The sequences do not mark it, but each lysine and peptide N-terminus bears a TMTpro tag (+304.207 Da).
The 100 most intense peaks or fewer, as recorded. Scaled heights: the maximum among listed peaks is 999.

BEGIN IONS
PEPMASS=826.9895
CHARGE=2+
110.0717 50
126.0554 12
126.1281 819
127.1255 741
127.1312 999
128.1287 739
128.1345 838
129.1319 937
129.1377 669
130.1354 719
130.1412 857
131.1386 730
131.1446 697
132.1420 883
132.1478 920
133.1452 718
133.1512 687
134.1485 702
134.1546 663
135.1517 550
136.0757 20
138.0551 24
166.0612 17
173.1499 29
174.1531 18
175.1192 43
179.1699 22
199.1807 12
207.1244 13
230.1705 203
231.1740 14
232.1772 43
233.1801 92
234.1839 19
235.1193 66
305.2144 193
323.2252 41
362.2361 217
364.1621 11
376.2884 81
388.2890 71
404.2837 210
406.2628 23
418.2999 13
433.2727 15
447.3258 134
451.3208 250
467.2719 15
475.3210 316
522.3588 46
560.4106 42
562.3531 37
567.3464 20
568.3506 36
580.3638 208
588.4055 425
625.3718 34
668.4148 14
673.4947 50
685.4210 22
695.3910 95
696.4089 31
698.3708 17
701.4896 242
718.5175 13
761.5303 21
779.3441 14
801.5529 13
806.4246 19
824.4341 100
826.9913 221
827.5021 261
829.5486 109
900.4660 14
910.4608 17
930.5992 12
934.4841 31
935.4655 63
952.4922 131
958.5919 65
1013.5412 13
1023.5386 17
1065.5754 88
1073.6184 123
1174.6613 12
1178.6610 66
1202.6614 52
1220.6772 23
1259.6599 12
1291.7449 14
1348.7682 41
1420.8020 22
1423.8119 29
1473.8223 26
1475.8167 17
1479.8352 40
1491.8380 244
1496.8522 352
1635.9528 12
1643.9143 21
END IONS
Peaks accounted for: y1 +K = 451.3208 | y2 +E = 580.3638 | y3 +D = 695.3910 | y4 +E = 824.4341 | y5 +Q = 952.4922 | y6 +I = 1065.5754 | y7 +L = 1178.6610 | y8 +I = 1291.7449 | b1 +G = 362.2361 | b2 +I = 475.3210 | b3 +L = 588.4055 | b4 +I = 701.4896 | b5 +Q = 829.5486 | b6 +E = 958.5919 | b7 +D = 1073.6184 | b8 +E = 1202.6614 | y2-18 = 562.3531 | y4-18 = 806.4246 | y5-18 = 934.4841 | y5-17 = 935.4655 | a2 = 447.3258 | a3 = 560.4106 | a4 = 673.4947 | a5 = 801.5529 | a6 = 930.5992 | a8 = 1174.6613 | p^2 = 826.9913 | cleaved tag = 305.2144 | reporter = 126.1281 | reporter = 127.1255 | reporter = 127.1312 | reporter = 128.1287 | reporter = 128.1345 | reporter = 129.1319 | reporter = 129.1377 | reporter = 130.1354 | reporter = 130.1412 | reporter = 131.1386 | reporter = 131.1446 | reporter = 132.1420 | reporter = 132.1478 | reporter = 133.1452 | reporter = 133.1512 | reporter = 134.1485 | reporter = 134.1546 | reporter = 135.1517
Interpretation: GILIQEDEK 0.99
Elemental formula: C61[13C]14H127N13[15N]4O23 | Calculated mass: 1651.9642 Da | Precursor mass error: +0.2 ppm | Backbone bonds with an ion: 8 of 8 | Protein: Xin actin-binding repeat-containing protein 2 (XIRP2, A4UGR9) | Protein positions: 1501-1509 | Protein's organism: Homo sapiens | Precursor neutral mass: 1651.964 Da

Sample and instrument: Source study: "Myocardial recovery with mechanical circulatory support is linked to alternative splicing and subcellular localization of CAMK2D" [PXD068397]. Organism: Homo sapiens. Proteins were cut into peptides with trypsin. Instrument used: Q Exactive HF-X. The peak lists were processed by MaxQuant, which moves fragments of known charge to their 1+ m/z.